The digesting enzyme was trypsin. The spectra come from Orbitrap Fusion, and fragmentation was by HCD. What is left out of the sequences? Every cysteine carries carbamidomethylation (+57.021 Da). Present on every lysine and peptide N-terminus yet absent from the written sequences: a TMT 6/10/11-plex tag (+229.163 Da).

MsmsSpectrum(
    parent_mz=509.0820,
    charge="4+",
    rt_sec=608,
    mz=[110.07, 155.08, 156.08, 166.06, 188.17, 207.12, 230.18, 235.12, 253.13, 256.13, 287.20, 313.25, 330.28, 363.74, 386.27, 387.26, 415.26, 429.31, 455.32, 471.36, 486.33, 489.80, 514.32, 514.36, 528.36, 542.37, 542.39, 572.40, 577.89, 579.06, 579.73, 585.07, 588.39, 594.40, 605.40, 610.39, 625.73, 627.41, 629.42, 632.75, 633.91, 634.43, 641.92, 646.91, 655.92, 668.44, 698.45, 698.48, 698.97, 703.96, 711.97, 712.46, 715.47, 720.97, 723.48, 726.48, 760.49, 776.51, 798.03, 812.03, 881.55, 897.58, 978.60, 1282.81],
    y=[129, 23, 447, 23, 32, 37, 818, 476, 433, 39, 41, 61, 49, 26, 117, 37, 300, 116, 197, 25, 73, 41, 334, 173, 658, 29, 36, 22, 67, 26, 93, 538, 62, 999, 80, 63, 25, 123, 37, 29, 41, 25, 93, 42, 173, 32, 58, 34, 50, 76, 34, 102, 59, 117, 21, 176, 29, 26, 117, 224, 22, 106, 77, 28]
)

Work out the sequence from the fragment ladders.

The neutral mass is 2032.299 Da for the 4+ precursor at m/z 509.0820.

Beginning at water plus a proton (19.018), read the y ions from the C-terminus:
y1 156.08: +137.06 = H
y2 253.13: +97.05 = P
y3 610.39: +357.26 = K(+229.16)
y4 723.48: +113.09 = L/I
y6 881.55: +158.07 = possibly A + S, or G + T
y7 978.60: +97.05 = P
From the final y ion to the full peptide (MH+): 1054.71 = an unread stretch

Start at 1.007 (a proton) and follow the b series from the N-terminus:
b1 287.20: +286.19 = G with the terminal +229.16
b2 415.26: +128.06 = Q
b3 514.32: +99.06 = V
b4 627.41: +113.09 = L/I
b5 698.45: +71.04 = A

Between the cleavages of b 698.45 and y 978.60, by the precursor mass: 357.26 = K(+229.16)

So far the sequence reads GQVLAKP(158.07 Da)LKPH, with masses in place of the unread parts. Read L as L or I.

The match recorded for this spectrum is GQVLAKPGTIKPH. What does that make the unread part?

- GT: calculated 158.069, observed 158.07
Peptide mass: 2032.277 Da (calculated).

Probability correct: 99%
Peaks accounted for: imm H = 110.07, PG internal = 155.08, y1 = 156.08, y2 = 253.13, b1 = 287.20, a2 = 387.26, b2 = 415.26, AK internal = 429.31, KP internal = 455.32, IK internal = 471.36, a3 = 486.33, y7^2 = 489.80, b3 = 514.32, b6^2 = 528.36, LAK internal = 542.39, TIK internal = 572.40, b11^3 = 594.40, b8^2 = 605.40, y3 = 610.39, b4 = 627.41, GTIK internal = 629.42, b9-H2O^2 = 646.91, b9^2 = 655.92, y8^2 = 668.44, b5 = 698.45, y9^2 = 703.96, b10^2 = 712.46, y4 = 723.48, PGTIK internal = 726.48, y10^2 = 760.49, y6 = 881.55, y7 = 978.60